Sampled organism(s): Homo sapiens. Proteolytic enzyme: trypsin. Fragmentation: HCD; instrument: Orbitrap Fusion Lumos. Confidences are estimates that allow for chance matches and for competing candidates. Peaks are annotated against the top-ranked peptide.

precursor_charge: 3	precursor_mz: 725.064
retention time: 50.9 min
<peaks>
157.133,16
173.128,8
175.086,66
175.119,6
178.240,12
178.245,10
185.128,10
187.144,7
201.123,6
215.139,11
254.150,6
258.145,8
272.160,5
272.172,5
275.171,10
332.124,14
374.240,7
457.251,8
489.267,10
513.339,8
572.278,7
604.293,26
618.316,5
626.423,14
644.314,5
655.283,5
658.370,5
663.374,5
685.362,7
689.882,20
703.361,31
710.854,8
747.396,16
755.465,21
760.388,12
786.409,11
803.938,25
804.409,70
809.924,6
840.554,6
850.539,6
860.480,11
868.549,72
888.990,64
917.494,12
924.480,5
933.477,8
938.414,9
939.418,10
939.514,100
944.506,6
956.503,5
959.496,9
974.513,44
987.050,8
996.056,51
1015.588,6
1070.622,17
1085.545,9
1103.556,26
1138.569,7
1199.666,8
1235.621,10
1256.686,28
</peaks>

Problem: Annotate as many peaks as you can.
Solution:
  173.128 int(TV-CO)
  187.144 int(LT-CO)
  201.123 int(TV)
  215.139 int(LT)
  254.150 int(GLT-H2O)
  258.145 y2-NH3
  272.160 int(GLT)
  275.171 y2
  332.124 int(W(ox)E)
  374.240 y3
  489.267 y4
  513.339 b5
  604.293 y5
  626.423 b6
  644.314 y11-H2O²⁺
  703.361 y6
  755.465 b7
  804.409 y7
  840.554 a8
  850.539 b8-H2O
  868.549 b8
  917.494 y8
  956.503 y9-H2O
  974.513 y9
  1070.622 b9
  1085.545 y10-H2O
  1103.556 y10
  1199.666 b10
  1256.686 b11

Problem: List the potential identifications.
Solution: KGLTLIELW(ox)EGLTVDDVQK
Posterior probability: 0.90
Alternatives: n/a

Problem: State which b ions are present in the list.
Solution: b5, b6, b7, b8, b9, b10 and b11.

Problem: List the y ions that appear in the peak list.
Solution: y2, y3, y4, y5, y6, y7, y8, y9 and y10.

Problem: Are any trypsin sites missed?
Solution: Yes: after K1 (1 in all).